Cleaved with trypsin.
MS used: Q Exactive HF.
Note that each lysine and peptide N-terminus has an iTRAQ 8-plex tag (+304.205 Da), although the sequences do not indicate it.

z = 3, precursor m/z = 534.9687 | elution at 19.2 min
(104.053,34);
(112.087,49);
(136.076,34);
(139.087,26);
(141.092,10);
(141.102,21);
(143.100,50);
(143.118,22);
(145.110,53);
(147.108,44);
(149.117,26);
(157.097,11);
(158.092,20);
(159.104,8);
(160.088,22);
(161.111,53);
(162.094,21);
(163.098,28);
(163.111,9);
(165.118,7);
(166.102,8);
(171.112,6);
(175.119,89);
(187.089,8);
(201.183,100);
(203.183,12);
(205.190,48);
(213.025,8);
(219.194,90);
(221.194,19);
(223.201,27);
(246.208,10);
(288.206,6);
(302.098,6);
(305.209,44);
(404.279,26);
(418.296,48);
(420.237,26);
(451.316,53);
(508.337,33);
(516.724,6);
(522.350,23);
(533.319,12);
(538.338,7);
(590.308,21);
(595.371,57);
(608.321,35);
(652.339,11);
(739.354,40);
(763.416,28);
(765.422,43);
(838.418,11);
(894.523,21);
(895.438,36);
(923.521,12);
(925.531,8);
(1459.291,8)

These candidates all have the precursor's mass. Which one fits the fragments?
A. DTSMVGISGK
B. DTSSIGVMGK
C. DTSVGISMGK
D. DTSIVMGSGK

DTSMVGISGK (A).

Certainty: secure, 99%
Peak annotations: 595.371: y3, 451.316: y1, 305.209: cleaved tag, 739.354: b4, 895.438: b6, 608.321: b3, 104.053: M immonium, 508.337: y2, 420.237: b1, 590.308: b3-H2O, 838.418: b5